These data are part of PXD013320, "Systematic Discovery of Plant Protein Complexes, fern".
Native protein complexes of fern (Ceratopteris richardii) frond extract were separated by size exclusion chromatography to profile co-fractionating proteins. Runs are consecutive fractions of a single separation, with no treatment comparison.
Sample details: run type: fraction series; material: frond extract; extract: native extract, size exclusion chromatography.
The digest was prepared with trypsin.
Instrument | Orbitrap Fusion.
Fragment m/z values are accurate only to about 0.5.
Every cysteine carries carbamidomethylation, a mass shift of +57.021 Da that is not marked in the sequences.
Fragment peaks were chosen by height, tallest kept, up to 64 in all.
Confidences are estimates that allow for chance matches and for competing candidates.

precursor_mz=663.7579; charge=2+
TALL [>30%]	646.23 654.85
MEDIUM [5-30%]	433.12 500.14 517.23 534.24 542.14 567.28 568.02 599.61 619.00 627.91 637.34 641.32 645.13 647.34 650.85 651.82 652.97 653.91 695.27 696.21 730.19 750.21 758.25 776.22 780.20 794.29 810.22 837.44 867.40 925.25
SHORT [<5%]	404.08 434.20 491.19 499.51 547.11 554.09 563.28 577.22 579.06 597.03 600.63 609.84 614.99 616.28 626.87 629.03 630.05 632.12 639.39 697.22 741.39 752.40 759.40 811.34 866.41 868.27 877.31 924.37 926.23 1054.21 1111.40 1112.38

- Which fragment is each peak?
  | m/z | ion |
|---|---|
| 433.12 | y3 |
| 695.27 | y5 |
| 810.22 | y6 |
| 925.25 | y7 |
| 1111.40 | y9 |
| 517.23 | b5 |
| 632.12 | b6 |
| 500.14 | b5-NH3 |
| 730.19 | b7-NH3 |
| 654.85 | prec-H2O(2+) |
| 811.34 | y6 isotope |
| 926.23 | y7 isotope |
| 1112.38 | y9 isotope |

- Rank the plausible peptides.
  * QSGEDDDFEER [99%]

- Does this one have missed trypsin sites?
  The peptide contains none.

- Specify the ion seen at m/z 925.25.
  That's y7 at m/z 925.25, in other words the last 7 residues (DDDFEER), charge 1+.

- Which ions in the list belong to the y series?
  y3, y5, y6, y7 and y9.